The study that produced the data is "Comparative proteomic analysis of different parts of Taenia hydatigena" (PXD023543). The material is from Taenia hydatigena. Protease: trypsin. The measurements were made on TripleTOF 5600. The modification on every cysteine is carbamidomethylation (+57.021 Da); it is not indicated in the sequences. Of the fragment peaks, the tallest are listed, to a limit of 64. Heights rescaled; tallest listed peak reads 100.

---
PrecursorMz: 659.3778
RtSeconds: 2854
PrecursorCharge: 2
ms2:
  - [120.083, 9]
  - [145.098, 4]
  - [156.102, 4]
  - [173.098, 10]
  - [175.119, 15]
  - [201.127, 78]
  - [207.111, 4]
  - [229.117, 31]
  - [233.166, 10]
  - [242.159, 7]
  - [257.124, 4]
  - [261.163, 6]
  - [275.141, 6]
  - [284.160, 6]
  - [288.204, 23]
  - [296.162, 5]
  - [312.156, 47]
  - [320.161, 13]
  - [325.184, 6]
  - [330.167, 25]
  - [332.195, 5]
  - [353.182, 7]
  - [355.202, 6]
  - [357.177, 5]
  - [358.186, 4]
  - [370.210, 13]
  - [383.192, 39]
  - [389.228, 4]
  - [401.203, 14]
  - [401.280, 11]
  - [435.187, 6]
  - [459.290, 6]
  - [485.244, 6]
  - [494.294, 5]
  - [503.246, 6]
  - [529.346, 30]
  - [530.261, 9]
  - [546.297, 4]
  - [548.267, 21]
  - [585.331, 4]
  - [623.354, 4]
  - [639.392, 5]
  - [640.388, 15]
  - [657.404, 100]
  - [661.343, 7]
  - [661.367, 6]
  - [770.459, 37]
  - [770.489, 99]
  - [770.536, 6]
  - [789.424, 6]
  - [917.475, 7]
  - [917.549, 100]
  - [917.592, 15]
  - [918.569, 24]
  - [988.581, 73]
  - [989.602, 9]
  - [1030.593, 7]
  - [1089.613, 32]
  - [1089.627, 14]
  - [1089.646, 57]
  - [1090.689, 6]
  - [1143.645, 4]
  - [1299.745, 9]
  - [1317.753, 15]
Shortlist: {"DITAFIQQLLR": "99%"}
Modified residues: none | Chemical formula: C60H100N16O17 | Calculated mass: 1316.7452 Da | Error: -3.2 ppm | Intensity explained: 75% | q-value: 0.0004 | Precursor neutral mass: 1316.741 Da | Stretches of unproven order: D1-I2
Ions assigned: 657.404 y5; 917.549 y7; 770.489 y6; 201.127 a2; 988.581 y8; 1089.646 y9; 312.156 b3-H2O; 383.192 b4-H2O; 229.117 b2; 529.346 y4; 330.167 b3; 288.204 y2; 548.267 b5; 175.119 y1; 1317.753 precursor; 640.388 y5-NH3; 401.203 b4; 320.161 int(TAF); 370.210 int(IQQ); 401.280 y3; 120.083 Imm-F; 530.261 b5-H2O; 917.475 b8; 661.367 b6; 459.290 y7++; 789.424 b7; 332.195 int(AFI); 257.124 int(QQ); 1143.645 b10